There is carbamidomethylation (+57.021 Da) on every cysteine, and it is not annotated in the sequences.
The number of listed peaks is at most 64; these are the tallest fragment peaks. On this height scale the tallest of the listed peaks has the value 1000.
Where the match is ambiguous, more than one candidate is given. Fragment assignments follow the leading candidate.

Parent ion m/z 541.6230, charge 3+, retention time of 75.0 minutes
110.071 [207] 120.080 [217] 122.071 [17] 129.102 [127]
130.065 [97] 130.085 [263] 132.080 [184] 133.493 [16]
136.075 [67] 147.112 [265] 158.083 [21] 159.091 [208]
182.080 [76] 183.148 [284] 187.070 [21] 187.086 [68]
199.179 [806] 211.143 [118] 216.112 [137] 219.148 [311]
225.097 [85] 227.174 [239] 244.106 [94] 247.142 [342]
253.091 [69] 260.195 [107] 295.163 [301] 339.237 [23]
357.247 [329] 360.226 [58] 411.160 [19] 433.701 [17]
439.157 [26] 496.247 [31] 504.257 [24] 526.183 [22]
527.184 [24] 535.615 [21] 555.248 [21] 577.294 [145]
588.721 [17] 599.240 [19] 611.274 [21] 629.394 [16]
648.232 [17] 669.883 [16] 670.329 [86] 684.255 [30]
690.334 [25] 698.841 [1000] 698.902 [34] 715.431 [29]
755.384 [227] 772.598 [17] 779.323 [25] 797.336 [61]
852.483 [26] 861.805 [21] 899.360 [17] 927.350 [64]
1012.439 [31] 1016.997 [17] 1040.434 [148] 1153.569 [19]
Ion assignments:
mz,ion
147.112,y1
260.195,y2
357.247,y3
715.431,y7
852.483,y8
1153.569,y11
577.294,y11(2+)
670.329,y12(2+)
698.841,y13(2+)
755.384,y14(2+)
227.174,b2
129.102,y1-H2O
130.085,y1-NH3
339.237,y3-H2O
690.334,y13-NH3(2+)
199.179,a2
535.615,precursor-H2O(3+)
183.148,int(IP-CO)
187.070,int(GE)
211.143,int(IP)
216.112,int(GW-CO)
225.097,int(HS)
244.106,int(GW)
253.091,int(DH)
439.157,int(GEDH)
110.071,imm(H)
159.091,imm(W)
Call: LLGWGEDHSTGIPIK (99%)
Calculated mass: 1621.8464 Da
Error: +0.5 ppm
Intensity explained: 67%
Cleavages seen: 9 of 14
Order taken from the database: G5-D7, S9-I12

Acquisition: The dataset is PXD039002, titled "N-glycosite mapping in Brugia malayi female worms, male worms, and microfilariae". Biological source: Brugia malayi. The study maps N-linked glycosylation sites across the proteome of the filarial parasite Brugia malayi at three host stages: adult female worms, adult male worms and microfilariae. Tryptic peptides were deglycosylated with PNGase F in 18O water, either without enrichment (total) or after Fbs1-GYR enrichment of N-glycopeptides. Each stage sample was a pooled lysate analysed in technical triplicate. Sample details: material: whole worms; time: adult female; treatment: PNGase F deglycosylation in 18O water; extract: total tryptic peptides (no enrichment). Enzymatic digestion was performed using trypsin. Mass spectrometer: Q Exactive. Fragmentation method: HCD.